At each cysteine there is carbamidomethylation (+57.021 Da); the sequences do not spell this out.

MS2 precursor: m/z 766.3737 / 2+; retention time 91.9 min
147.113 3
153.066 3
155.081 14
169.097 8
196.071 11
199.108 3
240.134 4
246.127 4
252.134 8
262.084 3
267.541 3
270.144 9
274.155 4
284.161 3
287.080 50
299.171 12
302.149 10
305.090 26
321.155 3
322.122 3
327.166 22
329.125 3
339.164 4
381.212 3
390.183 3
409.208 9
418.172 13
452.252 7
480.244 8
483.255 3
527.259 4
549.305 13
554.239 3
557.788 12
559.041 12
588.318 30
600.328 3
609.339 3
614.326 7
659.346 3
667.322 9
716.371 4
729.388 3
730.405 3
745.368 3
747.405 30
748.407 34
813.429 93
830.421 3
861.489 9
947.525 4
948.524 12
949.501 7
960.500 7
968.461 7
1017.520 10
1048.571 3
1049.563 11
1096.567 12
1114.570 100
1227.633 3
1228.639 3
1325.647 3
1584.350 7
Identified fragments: y1 (147.113), y5 (588.318), y6 (659.346), y7 (716.371), y8 (813.429), y9 (960.500), y10 (1017.520), y11 (1114.570), y11^2 (557.788), y12 (1227.633), y12^2 (614.326), b2 (305.090), b3 (418.172), b2-18 (287.080), b5-18 (554.239), a3 (390.183), int PG (155.081), int AP (169.097), int PGF (302.149), int APC (329.125), int PGFPGA (527.259), y12 isotope (1228.639)
Match: [Carbamyl]-TCLPGFPGAPCAIK
ID confidence: 0.99
Formula: C67H106N18O19S2; Precursor mass error: +0.4 ppm; Backbone bonds with an ion: 9 of 13; Protein match: Host cell factor 1 (HCFC1, P51610); Precursor neutral mass: 1530.733 Da; Stretches of unproven order: T1-C2, P10-I13

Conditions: organism=Homo sapiens. Sample details: strain: NB4; material: cells; medium: RPMI-1640; method: label-free nanoLC-MS/MS, Q Exactive, Top10 HCD. The sample was digested using trypsin. Ions fragmented via HCD.